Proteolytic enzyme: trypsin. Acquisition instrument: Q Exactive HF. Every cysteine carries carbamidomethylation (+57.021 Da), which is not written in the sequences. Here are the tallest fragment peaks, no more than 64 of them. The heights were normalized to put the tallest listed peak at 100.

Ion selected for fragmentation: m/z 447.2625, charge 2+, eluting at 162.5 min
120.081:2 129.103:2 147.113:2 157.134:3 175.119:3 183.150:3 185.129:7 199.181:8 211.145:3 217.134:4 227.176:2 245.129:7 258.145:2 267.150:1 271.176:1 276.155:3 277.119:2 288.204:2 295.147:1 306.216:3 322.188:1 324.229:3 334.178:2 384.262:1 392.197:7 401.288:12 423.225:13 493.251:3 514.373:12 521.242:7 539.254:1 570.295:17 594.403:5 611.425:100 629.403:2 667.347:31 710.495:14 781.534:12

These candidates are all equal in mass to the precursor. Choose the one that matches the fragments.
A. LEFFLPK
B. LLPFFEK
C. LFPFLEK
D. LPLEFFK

Answer: B
Matched b and y ions: 1 for A, 8 for B, 2 for C and 4 for D.

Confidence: confident, 99%
Fragment ions:
ion	m/z
y5	667.347
y4	570.295
y3	423.225
a2	199.181
internal PFFE	521.242
internal PFF	392.197
b3	324.229
b3-18	306.216
y2	276.155
imm F	120.081
y5^2+	334.178
y2-18	258.145
b2	227.176
y1-18	129.103
y1	147.113